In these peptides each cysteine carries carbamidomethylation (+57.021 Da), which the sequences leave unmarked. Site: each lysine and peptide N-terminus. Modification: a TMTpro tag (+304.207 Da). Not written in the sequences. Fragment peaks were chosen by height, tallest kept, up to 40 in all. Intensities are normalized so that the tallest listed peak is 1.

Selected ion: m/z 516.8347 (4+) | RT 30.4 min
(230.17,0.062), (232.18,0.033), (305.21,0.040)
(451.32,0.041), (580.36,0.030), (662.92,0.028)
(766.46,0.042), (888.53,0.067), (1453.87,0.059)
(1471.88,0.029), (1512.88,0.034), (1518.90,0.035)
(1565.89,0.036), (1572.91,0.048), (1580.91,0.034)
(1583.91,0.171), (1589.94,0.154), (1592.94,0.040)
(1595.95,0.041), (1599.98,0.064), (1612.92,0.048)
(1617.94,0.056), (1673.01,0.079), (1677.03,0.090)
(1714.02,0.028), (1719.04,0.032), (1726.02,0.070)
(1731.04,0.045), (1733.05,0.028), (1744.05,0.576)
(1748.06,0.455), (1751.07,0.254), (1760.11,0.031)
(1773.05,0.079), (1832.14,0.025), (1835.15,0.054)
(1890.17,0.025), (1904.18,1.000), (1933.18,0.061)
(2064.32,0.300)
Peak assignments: 451.32 (y1 +K), 580.36 (y2 +E), 766.46 (y4 +SV), 2064.32 (parent), 305.21 (intact tag)
Rank 1: KKESVEK (prob. 90%)
Modifications: only the fixed ones
Molecular formula: C68[13C]28H166N14[15N]8O25
Calculated monoisotopic mass: 2063.3097 Da
Precursor error: +0.0 ppm
Intensity explained: 10%
Bonds covered: 3 of 6
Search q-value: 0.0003
From protein: Microtubule-associated protein 1B (Map1b, P15205)
Species: Rattus norvegicus

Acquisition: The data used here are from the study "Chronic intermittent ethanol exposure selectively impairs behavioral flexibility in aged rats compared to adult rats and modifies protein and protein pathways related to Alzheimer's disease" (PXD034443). The analysed material came from Rattus norvegicus. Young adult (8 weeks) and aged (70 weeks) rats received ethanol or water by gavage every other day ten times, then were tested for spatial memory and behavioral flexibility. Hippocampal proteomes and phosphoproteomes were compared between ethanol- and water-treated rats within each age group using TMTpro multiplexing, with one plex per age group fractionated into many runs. Sample conditions: material: hippocampus; time: aged (70 weeks old at start); tmt mix: ethanol gavage and water gavage rats; fraction: 15. Peptides were generated by digestion with trypsin. Spectra were acquired on Q Exactive HF.